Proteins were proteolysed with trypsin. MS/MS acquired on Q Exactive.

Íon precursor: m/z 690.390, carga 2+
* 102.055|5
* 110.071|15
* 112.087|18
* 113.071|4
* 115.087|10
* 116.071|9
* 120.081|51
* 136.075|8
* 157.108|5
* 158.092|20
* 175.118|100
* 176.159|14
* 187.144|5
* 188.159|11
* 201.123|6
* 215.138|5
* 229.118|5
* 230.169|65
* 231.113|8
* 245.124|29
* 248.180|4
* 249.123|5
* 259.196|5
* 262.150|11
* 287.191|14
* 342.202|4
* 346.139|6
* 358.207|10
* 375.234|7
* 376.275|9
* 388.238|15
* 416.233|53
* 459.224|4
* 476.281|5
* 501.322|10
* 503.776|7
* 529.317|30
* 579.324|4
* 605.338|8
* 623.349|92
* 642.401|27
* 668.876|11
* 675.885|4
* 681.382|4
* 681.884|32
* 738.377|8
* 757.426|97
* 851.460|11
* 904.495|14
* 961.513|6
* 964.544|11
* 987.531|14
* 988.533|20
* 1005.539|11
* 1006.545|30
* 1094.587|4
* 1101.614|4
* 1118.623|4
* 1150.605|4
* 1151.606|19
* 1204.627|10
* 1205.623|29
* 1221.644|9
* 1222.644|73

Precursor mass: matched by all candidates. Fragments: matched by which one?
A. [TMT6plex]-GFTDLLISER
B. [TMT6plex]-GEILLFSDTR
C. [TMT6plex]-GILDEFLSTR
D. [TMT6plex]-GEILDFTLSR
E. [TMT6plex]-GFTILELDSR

Choice D, [TMT6plex]-GEILDFTLSR. Matched fragment ions of the b and y series: 2 for A, 8 for B, 6 for C, 16 for D and 4 for E.

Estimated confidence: near certain
Annotation:
m/z 102.055: immonium E
m/z 112.087: immonium R-NH3
m/z 120.081: immonium F
m/z 157.108: y1-H2O
m/z 158.092: y1-NH3
m/z 175.118: y1
m/z 187.144: internal-TL-CO
m/z 201.123: internal-LS
m/z 215.138: internal-TL
m/z 229.118: internal-LD
m/z 230.169: cleaved tag
m/z 231.113: internal-FT-H2O
m/z 245.124: y2-NH3
m/z 249.123: internal-FT
m/z 259.196: a1
m/z 262.150: y2
m/z 287.191: b1
m/z 342.202: internal-ILD
m/z 358.207: y3-NH3
m/z 375.234: y3
m/z 388.238: a2
m/z 416.233: b2
m/z 476.281: y4
m/z 501.322: a3
m/z 529.317: b3
m/z 605.338: y5-H2O
m/z 623.349: y5
m/z 642.401: b4
m/z 681.382: parent-H2O++
m/z 738.377: y6
m/z 757.426: b5
m/z 851.460: y7
m/z 904.495: b6
m/z 964.544: y8
m/z 987.531: b7-H2O
m/z 1005.539: b7
m/z 1118.623: b8